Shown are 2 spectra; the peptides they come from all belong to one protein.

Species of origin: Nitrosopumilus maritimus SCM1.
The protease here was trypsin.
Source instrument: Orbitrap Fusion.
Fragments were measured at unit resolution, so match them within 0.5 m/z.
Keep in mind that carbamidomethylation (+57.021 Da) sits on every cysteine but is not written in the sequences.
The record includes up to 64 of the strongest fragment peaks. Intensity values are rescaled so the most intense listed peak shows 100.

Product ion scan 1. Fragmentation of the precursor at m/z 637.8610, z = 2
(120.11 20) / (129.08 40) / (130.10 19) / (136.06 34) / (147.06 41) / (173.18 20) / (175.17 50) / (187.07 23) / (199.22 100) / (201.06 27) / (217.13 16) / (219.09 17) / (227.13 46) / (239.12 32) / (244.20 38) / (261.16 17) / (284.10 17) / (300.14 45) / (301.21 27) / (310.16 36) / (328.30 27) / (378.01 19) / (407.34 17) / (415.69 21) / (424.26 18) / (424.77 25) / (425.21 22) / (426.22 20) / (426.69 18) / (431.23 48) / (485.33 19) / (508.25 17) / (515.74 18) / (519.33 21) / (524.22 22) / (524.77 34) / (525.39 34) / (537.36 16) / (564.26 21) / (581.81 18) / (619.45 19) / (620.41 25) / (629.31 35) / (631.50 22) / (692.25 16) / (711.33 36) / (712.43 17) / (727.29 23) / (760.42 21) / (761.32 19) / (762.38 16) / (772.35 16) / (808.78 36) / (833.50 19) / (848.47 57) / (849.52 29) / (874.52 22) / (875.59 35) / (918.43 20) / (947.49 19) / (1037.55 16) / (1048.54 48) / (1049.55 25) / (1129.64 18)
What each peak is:
ion	m/z
y1	147.06
y2	261.16
y3	424.26
y4	537.36
y6	711.33
y7	848.47
y7(2+)	424.77
y8	947.49
y9	1048.54
y9(2+)	524.77
b2	227.13
b3	328.30
b5	564.26
y1-H2O	129.08
y4-H2O	519.33
b3-H2O	310.16
b8-H2O	833.50
a2	199.22
a3	300.14
precursor-H2O(2+)	629.31
Imm-Y	136.06
y6 13C	712.43
y7 13C	849.52
y9 13C	1049.55
First choice: IITVHSSLYNK
Confidence: 0.99

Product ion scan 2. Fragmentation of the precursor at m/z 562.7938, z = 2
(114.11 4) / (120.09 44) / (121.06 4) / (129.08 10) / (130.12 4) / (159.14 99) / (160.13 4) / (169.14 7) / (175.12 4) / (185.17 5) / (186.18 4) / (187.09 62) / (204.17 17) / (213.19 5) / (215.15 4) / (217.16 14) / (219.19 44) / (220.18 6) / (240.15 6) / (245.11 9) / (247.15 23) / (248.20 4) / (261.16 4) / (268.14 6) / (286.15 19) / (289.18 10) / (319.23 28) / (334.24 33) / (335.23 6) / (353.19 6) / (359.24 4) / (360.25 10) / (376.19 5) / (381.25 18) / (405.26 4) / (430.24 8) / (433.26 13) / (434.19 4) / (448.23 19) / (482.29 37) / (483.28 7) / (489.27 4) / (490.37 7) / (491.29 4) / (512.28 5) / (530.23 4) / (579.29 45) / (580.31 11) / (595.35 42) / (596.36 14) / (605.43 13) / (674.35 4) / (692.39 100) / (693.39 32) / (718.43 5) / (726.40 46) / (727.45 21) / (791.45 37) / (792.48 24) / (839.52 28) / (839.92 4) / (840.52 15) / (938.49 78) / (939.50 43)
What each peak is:
ion	m/z
y1	175.12
y3	319.23
y4	482.29
y5	595.35
y6	726.40
y7	839.52
y8	938.49
b2	187.09
b3	286.15
b5	530.23
y2-NH3	215.15
y5-H2O(2+)	289.18
b2-H2O	169.14
b3-H2O	268.14
b4-H2O	381.25
b5-H2O	512.28
a2	159.14
y4 13C	483.28
y5 13C	596.36
y6 13C	727.45
y8 13C	939.50
First choice: EGVLMLYSGR
Confidence: 0.99

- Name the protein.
  Putative [LysW]-aminoadipate semialdehyde/glutamate semialdehyde transaminase (lysJ, A9A1K8).

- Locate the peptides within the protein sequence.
  IITVHSSLYNK (64-74), EGVLMLYSGR (346-355).

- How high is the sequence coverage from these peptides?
  21 of 393 residues (5%).